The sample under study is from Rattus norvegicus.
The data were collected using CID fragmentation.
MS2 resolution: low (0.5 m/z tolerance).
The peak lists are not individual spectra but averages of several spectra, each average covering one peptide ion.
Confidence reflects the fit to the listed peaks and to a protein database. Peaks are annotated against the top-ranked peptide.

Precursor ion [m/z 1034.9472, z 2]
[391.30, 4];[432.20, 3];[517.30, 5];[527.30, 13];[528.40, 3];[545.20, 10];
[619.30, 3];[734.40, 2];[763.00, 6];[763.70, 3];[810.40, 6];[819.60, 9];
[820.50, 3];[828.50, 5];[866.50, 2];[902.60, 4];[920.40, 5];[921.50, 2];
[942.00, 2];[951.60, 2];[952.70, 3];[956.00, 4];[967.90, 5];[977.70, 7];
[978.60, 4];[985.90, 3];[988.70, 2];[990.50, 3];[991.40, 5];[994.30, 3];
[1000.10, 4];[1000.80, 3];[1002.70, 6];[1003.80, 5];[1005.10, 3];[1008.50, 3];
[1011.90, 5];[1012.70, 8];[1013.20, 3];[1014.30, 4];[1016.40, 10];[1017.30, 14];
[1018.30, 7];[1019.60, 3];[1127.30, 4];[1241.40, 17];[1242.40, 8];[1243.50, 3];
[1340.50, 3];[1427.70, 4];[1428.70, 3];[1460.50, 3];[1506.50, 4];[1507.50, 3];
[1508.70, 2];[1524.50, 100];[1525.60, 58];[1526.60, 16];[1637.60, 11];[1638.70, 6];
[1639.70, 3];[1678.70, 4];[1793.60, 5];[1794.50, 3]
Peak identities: 432.20: b4, 517.30: a5, 527.30: b5-H2O, 528.40: b5-H2O iso1, 545.20: b5, 619.30: y5, 819.60: y14++, 956.00: y16++, 994.30: y8-H2O, 1127.30: y9, 1241.40: y10, 1242.40: y10 iso1, 1340.50: y11, 1506.50: y13-H2O, 1524.50: y13, 1525.60: y13 iso1, 1637.60: y14, 1638.70: y14 iso1, 1678.70: b15, 1793.60: b16, 1794.50: b16 iso1
Rank 1: GTC(cam)ILPSVNDMM(ox)DDIDEK (50%); GTC(cam)ILPSVNDM(ox)MDDIDEK (45%)
Same sequence; the site is what is uncertain.